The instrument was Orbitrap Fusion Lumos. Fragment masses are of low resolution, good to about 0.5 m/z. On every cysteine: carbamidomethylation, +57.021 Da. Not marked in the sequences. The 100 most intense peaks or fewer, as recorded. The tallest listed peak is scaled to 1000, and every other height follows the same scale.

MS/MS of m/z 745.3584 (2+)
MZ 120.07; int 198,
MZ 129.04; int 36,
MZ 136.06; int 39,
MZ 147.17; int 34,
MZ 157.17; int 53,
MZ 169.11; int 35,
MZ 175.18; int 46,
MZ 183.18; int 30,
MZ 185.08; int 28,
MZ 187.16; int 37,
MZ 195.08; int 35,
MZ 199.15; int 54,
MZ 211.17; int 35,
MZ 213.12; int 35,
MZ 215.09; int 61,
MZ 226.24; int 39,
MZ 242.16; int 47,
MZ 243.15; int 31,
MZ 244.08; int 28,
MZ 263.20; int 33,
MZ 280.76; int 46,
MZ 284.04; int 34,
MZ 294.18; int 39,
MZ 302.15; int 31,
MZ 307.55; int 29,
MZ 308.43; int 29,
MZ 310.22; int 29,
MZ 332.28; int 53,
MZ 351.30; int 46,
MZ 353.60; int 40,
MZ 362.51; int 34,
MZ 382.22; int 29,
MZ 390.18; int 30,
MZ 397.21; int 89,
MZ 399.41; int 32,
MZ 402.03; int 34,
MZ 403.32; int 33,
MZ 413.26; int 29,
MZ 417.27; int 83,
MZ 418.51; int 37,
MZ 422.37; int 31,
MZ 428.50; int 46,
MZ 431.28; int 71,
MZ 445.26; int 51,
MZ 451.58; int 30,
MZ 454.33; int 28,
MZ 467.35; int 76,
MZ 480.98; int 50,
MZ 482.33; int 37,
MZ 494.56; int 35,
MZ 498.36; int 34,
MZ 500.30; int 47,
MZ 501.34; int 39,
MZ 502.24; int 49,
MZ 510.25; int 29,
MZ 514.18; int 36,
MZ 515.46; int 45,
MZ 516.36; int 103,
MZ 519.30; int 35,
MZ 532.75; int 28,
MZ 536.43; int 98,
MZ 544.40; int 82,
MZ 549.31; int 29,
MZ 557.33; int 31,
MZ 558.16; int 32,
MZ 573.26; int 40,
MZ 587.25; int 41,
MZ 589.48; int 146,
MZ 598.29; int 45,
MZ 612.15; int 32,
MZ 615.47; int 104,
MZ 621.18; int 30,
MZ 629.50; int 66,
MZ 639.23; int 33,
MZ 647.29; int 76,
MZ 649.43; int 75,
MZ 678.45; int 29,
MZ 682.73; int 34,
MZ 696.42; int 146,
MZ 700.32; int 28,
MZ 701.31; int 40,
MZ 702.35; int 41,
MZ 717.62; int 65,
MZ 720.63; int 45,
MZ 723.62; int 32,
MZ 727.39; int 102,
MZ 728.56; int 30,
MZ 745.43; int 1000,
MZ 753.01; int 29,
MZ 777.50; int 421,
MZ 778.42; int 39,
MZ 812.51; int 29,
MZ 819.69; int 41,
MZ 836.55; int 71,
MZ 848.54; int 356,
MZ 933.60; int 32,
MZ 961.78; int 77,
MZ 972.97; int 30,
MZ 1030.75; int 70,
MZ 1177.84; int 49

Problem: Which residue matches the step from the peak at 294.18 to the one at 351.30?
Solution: That is a gap of 57.12, so it matches glycine (G) (residue mass 57.02).

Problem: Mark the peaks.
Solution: 120.07 imm. F; 147.17 y(1); 187.16 a(2); 215.09 b(2); 294.18 y(2); 351.30 y(3); 422.37 y(4); 431.28 b(4)-H3PO4; 519.30 y(5)-NH3; 536.43 y(5); 544.40 b(5)-H3PO4; 589.48 y(12)-H3PO4 2+; 615.47 b(6)-H3PO4; 649.43 y(6); 696.42 prec-H3PO4 2+; 777.50 y(8); 778.42 y(8) iso1; 848.54 y(9)

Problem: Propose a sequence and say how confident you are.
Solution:
1. VDFS[Phospho]LAGALNAGFK, probability 0.99

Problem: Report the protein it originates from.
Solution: Glial fibrillary acidic protein (GFAP, P14136), residues 50 to 63.

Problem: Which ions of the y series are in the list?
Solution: y1, y2, y3, y4, y5, y6, y8 and y9.

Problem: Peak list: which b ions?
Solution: b2.

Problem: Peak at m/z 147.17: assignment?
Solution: Identity of m/z 147.17: y(1) - the last residue (K), charge 1+.